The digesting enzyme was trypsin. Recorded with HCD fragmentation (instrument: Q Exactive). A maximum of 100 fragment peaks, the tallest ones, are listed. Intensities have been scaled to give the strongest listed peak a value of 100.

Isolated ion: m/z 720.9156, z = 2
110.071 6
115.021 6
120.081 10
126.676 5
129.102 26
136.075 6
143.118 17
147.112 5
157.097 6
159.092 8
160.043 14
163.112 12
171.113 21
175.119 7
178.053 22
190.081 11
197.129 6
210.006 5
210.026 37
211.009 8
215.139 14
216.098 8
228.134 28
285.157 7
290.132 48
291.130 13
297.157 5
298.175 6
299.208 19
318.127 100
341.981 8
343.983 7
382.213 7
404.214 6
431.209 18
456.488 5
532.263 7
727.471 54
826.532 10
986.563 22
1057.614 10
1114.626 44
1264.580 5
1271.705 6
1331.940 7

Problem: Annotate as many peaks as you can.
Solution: 147.112 [y1 +K], 727.471 [y7], 826.532 [y8 +V], 986.563 [y9 +C(+57.02)], 1057.614 [y10 +A], 1114.626 [y11 +G], 171.113 [b2 +AV], 228.134 [b3 +G], 129.102 [y1-H2O], 143.118 [a2], 285.157 [int(GVGA)], 298.175 [int(PVT)]

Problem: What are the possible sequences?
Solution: AVGVGAC(+57.02)VPVTALVK
Conf.: 99%